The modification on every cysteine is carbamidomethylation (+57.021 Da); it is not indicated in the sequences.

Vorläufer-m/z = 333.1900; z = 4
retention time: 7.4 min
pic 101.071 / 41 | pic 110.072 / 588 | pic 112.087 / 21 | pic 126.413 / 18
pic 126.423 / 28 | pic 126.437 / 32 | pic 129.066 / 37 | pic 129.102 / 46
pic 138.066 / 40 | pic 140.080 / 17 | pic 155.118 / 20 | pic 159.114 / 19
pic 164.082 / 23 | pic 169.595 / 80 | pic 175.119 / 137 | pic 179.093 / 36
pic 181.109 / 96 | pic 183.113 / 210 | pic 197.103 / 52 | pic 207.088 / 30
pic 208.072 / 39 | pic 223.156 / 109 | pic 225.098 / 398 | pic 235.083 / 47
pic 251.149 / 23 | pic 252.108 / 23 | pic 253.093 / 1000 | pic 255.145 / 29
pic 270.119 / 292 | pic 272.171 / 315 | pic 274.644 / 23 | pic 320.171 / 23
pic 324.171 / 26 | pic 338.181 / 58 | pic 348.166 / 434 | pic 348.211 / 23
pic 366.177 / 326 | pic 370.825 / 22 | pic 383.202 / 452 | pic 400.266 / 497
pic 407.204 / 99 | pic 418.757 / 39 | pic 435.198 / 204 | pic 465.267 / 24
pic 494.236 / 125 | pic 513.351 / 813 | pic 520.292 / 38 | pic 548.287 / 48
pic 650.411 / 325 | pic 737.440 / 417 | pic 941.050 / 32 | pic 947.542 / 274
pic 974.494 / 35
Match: HDLQVSHIKPR [secure]
Mass error: -0.3 ppm | Species: Sordaria macrospora | Order not shown by the fragments: H1-D2
Peak assignments:
175.119: y(1)
272.171: y(2)
400.266: y(3)
513.351: y(4)
650.411: y(5)
737.440: y(6)
418.757: y(7) 2+
253.093: b(2)
366.177: b(3)
494.236: b(4)
255.145: y(2)-NH3
947.542: y(8)-NH3
235.083: b(2)-H2O
348.166: b(3)-H2O
225.098: a(2)
338.181: a(3)
223.156: int HI-CO
251.149: int HI
101.071: imm Q
110.072: imm H
112.087: imm R-NH3

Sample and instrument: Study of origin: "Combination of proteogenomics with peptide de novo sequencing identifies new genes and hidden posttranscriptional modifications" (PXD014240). Source organism: Sordaria macrospora. Cleaved with trypsin.